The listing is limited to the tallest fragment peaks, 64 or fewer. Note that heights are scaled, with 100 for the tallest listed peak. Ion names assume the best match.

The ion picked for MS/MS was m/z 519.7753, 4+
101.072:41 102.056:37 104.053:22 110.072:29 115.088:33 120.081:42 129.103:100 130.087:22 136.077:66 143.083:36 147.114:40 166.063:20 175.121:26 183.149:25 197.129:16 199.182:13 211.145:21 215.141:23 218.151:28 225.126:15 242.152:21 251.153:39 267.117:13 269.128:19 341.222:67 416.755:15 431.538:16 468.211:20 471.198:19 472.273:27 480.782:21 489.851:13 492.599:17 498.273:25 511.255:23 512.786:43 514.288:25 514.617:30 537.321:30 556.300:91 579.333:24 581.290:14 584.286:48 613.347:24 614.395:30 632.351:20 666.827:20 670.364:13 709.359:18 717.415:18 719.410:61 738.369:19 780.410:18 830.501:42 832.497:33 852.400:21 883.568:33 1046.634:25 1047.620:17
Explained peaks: 102.056 (E immonium); 110.072 (H immonium); 120.081 (F immonium); 129.103 (y_1-H2O); 130.087 (y_1-NH3); 136.077 (Y immonium); 147.114 (y_1); 218.151 (y_2); 251.153 (b_2); 269.128 (int PGN); 471.198 (int HFGE); 498.273 (y_13³⁺); 512.786 (y_8²⁺); 556.300 (y_9²⁺); 584.286 (b_5); 738.369 (b_7); 852.400 (b_8)
Plausible peptides: {"IHFGEPGNLSYLRPNYAK": 0.90}
Modified residues: none
Formula: C96H142N26O26
Mass error: +6.4 ppm
Backbone bonds with an ion: 8 of 17
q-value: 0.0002
Order not fixed by the main ion series: I1-H2, F3-E5, P6-G7, Y11-Y16

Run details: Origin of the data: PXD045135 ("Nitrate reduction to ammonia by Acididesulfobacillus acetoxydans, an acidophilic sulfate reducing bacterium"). The specimen is from Acididesulfobacillus acetoxydans. Conditions of this sample: strain: DSM 29876; material: cells; medium: anoxic basal medium with glycerol and yeast extract; time: mid-exponential phase; treatment: nitrate as electron acceptor (20 mM nitrate). Peptides were generated by digestion with trypsin. Spectra from Orbitrap Exploris 480, fragmentation method HCD.